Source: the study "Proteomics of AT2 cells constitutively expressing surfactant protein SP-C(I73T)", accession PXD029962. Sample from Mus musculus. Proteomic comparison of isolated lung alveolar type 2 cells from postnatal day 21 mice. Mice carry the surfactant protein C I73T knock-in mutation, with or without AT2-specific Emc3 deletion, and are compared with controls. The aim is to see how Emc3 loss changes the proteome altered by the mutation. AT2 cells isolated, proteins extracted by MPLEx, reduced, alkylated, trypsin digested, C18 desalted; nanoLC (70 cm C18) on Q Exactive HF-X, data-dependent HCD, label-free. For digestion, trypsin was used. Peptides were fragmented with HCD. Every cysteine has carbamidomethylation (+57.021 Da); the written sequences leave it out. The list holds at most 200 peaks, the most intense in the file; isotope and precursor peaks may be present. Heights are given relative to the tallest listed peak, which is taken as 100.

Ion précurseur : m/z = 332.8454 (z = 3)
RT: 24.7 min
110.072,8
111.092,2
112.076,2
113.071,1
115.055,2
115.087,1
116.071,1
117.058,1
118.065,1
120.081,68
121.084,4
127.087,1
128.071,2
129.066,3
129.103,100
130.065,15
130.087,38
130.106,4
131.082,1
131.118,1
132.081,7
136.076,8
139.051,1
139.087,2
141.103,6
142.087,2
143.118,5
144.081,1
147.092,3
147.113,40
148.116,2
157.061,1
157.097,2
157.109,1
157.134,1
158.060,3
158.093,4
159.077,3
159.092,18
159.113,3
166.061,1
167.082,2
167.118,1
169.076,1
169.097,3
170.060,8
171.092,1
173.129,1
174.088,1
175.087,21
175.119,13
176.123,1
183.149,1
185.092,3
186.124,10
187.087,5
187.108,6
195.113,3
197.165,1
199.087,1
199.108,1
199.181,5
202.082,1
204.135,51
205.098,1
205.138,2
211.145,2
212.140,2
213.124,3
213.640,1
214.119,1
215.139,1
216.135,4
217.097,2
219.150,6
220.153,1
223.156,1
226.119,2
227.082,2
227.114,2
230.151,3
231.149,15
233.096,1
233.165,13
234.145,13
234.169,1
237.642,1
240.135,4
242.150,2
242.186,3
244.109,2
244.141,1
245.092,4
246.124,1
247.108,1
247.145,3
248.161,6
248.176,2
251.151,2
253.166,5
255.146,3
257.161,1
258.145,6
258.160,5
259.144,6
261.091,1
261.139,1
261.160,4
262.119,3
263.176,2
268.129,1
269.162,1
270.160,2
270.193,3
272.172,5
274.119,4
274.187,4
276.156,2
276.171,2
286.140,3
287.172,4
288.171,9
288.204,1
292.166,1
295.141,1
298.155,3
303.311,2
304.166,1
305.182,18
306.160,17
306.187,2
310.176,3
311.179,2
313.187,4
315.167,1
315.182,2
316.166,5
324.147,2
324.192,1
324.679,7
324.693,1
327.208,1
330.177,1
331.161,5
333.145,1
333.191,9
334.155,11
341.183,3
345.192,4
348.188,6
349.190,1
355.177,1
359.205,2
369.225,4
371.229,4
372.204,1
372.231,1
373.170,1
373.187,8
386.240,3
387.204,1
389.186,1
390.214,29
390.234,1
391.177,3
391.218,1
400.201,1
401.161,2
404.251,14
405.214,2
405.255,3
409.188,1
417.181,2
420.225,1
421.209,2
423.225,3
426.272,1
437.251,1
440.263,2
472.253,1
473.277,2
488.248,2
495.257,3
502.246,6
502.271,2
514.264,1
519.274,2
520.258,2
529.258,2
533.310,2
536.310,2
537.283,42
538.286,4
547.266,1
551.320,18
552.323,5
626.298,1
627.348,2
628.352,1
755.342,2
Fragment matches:
y1: 147.113
y2: 234.145
y3: 348.188
y4: 495.257
y5: 626.298
y6: 755.342
b2: 242.186
b3: 371.229
b4: 502.271
y1-H2O: 129.103
y1-NH3: 130.087
y2-H2O: 216.135
y3-H2O: 330.177
y3-NH3: 331.161
b5-H2O^2: 316.166
b6-H2O^2: 373.187
KEM internal: 389.186
Imm-F: 120.081
Imm-F isotope: 121.084
y1-H2O isotope: 130.106
y1 isotope: 148.116
y3 isotope: 349.190
b3 isotope: 372.231
Candidate sequences:
  LKEMFNSK: confident, 99%
Calculated monoisotopic mass: 995.5110 Da; Mass error: +3.4 ppm; Explained intensity: 31%; Bonds covered: 6 of 7; Measured neutral mass: 995.514 Da; Residues whose order the peaks leave open: L1-K2